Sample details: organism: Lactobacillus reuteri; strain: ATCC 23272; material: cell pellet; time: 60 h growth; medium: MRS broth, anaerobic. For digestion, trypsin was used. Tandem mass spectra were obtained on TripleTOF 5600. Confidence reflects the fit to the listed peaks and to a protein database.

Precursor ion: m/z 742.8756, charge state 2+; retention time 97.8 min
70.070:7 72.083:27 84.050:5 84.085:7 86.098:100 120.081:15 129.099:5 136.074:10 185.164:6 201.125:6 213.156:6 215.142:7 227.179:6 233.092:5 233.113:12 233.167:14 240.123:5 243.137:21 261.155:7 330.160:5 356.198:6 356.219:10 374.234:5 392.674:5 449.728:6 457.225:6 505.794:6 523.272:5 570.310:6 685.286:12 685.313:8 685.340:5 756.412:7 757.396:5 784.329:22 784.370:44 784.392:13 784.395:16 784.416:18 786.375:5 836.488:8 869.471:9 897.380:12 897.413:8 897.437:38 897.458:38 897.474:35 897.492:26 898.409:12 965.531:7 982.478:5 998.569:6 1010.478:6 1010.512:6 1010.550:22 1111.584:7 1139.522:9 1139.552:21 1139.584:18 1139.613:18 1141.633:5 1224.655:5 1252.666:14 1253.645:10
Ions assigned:
* 233.11 = y2
* 457.23 = b5
* 685.31 = b7
* 784.37 = b8
* 897.46 = b9
* 1010.55 = b10
* 505.79 = b10 2+
* 1139.58 = b11
* 570.31 = b11 2+
* 1252.67 = b12
* 1253.65 = y12-H2O
* 869.47 = a9
* 1111.58 = a11
* 356.22 = int. ILE
* 72.08 = imm(V)
* 86.10 = imm(L/I)
Best hit: RGDGAPMVILELVD
ID confidence: 99%
Elemental formula: C64H109N17O21S | Precursor mass error: -22.8 ppm | Bonds covered: 7 of 13 | Source protein: Large ribosomal subunit protein bL17 (rplQ, A5VLH8) | Position in protein: 114-127 | Organism: Limosilactobacillus reuteri | Stretches of unproven order: R1-A5, P6-M7, V13-D14